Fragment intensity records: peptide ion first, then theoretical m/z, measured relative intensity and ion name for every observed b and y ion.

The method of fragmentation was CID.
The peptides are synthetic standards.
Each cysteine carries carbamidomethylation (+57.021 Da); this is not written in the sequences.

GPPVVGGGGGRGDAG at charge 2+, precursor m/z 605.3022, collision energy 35
252.13 6 b3
295.14 1 y7++
319.12 1 y4
323.65 13 y8++
351.20 16 b4
352.16 3 y9++
430.20 1 y11++
446.24 2 b11++
450.27 55 b5
474.75 1 b12++
475.23 3 y5
479.74 4 y12++
507.29 24 b6
528.27 20 y13++
532.25 33 y6
564.31 13 b7
567.79 49 b14++
576.79 9 y14++
589.27 8 y7
621.34 5 b8
646.29 15 y8
678.36 3 b9
703.31 31 y9
735.38 2 b10
760.33 100 y10
859.40 42 y11
891.48 6 b11
948.50 1 b12
958.47 6 y12
1055.52 30 y13
1063.53 2 b13

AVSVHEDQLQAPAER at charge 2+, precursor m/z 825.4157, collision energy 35
304.16 2 y2
375.20 3 y3
472.25 96 y4
494.27 18 b5
543.29 78 y5
623.31 27 b6
638.32 6 b12++
647.31 100 y11++
671.35 45 y6
696.85 30 y12++
738.34 30 b7
740.36 78 y13++
784.43 30 y7
789.90 5 y14++
866.40 20 b8
912.49 38 y8
979.48 36 b9
1027.52 68 y9
1107.54 61 b10
1156.56 75 y10
1178.58 95 b11
1275.63 3 b12
1293.62 51 y11
1346.67 3 b13
1392.69 2 y12
1475.71 12 b14
1479.72 4 y13

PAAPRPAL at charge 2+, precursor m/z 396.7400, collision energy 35
132.10 19 y1
169.10 60 b2
203.14 20 y2
240.13 44 b3
277.18 3 y5++
295.67 6 b6++
300.19 10 y3
312.70 3 y6++
331.19 49 b7++
337.19 1 b4
456.29 2 y4
493.29 6 b5
553.35 97 y5
590.34 34 b6
624.38 100 y6
661.38 64 b7
695.42 36 y7

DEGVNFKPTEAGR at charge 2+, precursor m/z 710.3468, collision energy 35
232.14 2 y2
245.08 10 b2
302.10 12 b3
303.18 12 y3
379.71 2 y7++
401.17 6 b4
432.22 7 y4
444.22 2 b8++
453.25 2 y8++
510.27 16 y9++
515.21 4 b5
533.27 3 y5
559.80 4 y10++
588.31 41 y11++
594.78 2 b11++
623.29 9 b12++
630.32 100 y6
652.83 54 y12++
662.28 22 b6
758.42 35 y7
790.37 2 b7
887.43 2 b8
905.48 18 y8
1019.53 33 y9
1117.52 11 b10
1118.60 4 y10
1175.62 8 y11
1245.57 2 b12

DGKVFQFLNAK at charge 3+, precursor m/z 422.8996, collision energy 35
147.11 9 y1
173.06 3 b2
200.61 2 b4++
218.15 2 y2
223.14 3 y4++
274.15 2 b5++
296.68 20 y5++
301.15 4 b3
332.19 22 y3
338.18 80 b6++
360.71 9 y6++
400.22 8 b4
411.71 30 b7++
434.24 4 y7++
445.28 54 y4
468.25 4 b8++
483.77 5 y8++
547.29 13 b5
547.82 13 y9++
560.79 7 b10++
576.33 7 y10++
592.35 100 y5
675.35 18 b6
720.40 2 y6
822.41 3 b7

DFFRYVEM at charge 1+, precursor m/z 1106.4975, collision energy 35
566.27 8 b4
697.33 2 y5
729.34 3 b5
828.40 5 b6
844.40 3 y6
957.45 28 b7
991.47 100 y7

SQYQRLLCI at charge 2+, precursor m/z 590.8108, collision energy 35
216.10 11 b2
292.13 60 y2
379.16 7 b3
388.71 4 b6++
405.22 5 y3
445.25 5 b7++
483.27 5 y7++
507.22 11 b4
518.30 5 y4
525.26 86 b8++
547.29 19 y8++
663.32 5 b5
674.40 7 y5
776.40 18 b6
802.46 7 y6
889.49 100 b7
965.52 21 y7
1049.52 4 b8

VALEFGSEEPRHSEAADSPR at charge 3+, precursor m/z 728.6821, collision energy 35
272.17 1 y2
284.20 5 b3
359.20 16 y3
413.24 5 b4
545.27 2 y5
560.31 5 b5
611.80 24 y11++
616.30 5 y6
617.33 3 b6
676.32 8 y12++
676.83 11 b12++
704.36 1 b7
720.35 5 b13++
740.84 7 y13++
745.35 2 y7
784.87 22 b14++
812.87 82 y15++
820.39 2 b15++
832.38 3 y8
833.40 3 b8
886.40 100 y16++
913.42 24 b17++
950.92 57 y17++
962.45 5 b9
969.44 1 y9
1007.47 43 y18++
1042.99 9 y19++

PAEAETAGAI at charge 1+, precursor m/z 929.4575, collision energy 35
298.14 5 b3
369.18 11 b4
498.22 23 b5
561.29 2 y6
599.27 11 b6
670.30 29 b7
727.33 17 b8
798.36 100 b9

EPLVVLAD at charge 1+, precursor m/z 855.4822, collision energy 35
340.19 1 b3
417.23 4 y4
439.26 10 b4
516.30 3 y5
538.32 31 b5
629.39 1 y6
651.41 66 b6
722.44 100 b7
726.44 2 y7